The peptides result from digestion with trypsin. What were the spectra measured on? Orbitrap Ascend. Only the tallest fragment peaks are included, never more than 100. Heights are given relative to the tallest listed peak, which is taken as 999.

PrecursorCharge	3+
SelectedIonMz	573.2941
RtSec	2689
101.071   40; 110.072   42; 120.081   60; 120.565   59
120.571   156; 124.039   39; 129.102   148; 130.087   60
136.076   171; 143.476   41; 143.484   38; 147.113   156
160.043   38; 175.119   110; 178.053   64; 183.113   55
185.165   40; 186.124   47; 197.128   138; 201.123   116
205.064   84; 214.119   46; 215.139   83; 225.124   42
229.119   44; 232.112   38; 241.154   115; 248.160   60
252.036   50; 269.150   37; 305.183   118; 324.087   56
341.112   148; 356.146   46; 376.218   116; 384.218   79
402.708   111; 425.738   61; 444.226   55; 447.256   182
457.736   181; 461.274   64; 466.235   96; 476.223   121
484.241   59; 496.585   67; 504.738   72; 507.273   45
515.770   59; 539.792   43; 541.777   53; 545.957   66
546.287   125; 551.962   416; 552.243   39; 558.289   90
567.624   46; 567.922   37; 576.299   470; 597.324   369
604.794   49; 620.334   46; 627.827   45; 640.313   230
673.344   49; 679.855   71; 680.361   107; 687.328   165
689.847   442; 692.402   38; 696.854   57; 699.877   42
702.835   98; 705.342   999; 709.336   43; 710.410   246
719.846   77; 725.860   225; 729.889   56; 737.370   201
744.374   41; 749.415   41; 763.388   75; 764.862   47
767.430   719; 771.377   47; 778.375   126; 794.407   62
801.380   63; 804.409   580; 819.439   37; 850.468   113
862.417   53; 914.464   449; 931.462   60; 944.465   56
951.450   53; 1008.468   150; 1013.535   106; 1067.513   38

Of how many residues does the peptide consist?
Residues: 16.

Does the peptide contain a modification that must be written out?
Yes, specifically oxidation on M8.

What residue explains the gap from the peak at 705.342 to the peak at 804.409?
A difference of 99.067 is observed; it matches valine (V), residue mass 99.068.

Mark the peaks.
147.113 is y1 | 248.160 is y2 | 305.183 is y3 | 376.218 is y4 | 447.256 is y5 | 576.299 is y6 | 705.342 is y7 | 804.409 is y8 | 402.708 is y8++ | 951.450 is y9 | 476.223 is y9++ | 1008.468 is y10 | 504.738 is y10++ | 484.241 is b4 | 597.324 is b5 | 710.410 is b6 | 767.430 is b7 | 384.218 is b7++ | 914.464 is b8 | 457.736 is b8++ | 1013.535 is b9 | 507.273 is b9++ | 129.102 is y1-H2O | 130.087 is y1-NH3 | 558.289 is y6-H2O | 687.328 is y7-H2O | 444.226 is y9-CH4SO++ | 944.465 is y10-CH4SO | 673.344 is y13-H2O++ | 466.235 is b4-H2O | 692.402 is b6-H2O | 749.415 is b7-H2O | 850.468 is b8-CH4SO | 551.962 is precursor-CH4SO+++ | 567.624 is precursor-NH3+++ | 201.123 is int VE-CO | 205.064 is int GM[Oxidation] | 229.119 is int VE | 356.146 is int PEE

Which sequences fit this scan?
KPEEILGM[Oxidation]VEEAAGTK
Estimated probability: 0.99

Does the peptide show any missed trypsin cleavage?
No, none.